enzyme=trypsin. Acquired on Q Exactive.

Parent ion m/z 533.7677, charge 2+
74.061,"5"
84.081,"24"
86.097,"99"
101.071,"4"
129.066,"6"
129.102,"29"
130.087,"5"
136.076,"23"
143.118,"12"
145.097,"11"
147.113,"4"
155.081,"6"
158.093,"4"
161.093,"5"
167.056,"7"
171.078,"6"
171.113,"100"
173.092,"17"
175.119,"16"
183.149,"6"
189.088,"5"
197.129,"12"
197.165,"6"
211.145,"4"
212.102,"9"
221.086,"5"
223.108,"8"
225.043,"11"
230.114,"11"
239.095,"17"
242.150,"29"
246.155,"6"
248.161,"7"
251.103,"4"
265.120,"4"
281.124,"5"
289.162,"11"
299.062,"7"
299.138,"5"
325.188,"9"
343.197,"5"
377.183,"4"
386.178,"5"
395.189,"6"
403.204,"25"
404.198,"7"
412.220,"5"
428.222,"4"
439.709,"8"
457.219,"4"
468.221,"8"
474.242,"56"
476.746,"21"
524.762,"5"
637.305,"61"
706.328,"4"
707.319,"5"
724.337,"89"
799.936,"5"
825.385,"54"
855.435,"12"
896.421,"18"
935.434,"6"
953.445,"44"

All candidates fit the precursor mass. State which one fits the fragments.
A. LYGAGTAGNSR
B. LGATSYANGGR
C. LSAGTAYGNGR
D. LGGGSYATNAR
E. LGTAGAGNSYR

LGATSYANGGR, listed as B.

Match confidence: 99%
Peak annotations:
171.113,b2
86.097,Imm-L/I
724.337,y7
637.305,y6
474.242,y5
825.385,y8
953.445,y10
242.150,b3
403.204,y4
136.076,Imm-Y
896.421,y9
173.092,int AT
175.119,y1
143.118,a2
145.097,int AT-CO
230.114,int GAT
289.162,y3
325.188,b4-H2O
212.102,int GAT-H2O
223.108,int SY-CO
439.709,y9-H2O++
468.221,y10-H2O++
155.081,int AT-H2O
171.078,int TS-H2O
935.434,y10-H2O
129.066,int GA
343.197,b4
74.061,Imm-T
524.762,precursor-H2O++
386.178,y4-NH3
189.088,int TS
161.093,int TS-CO
412.220,b5-H2O
101.071,int GA-CO
158.093,y1-NH3
457.219,y5-NH3
706.328,y7-H2O
251.103,int SY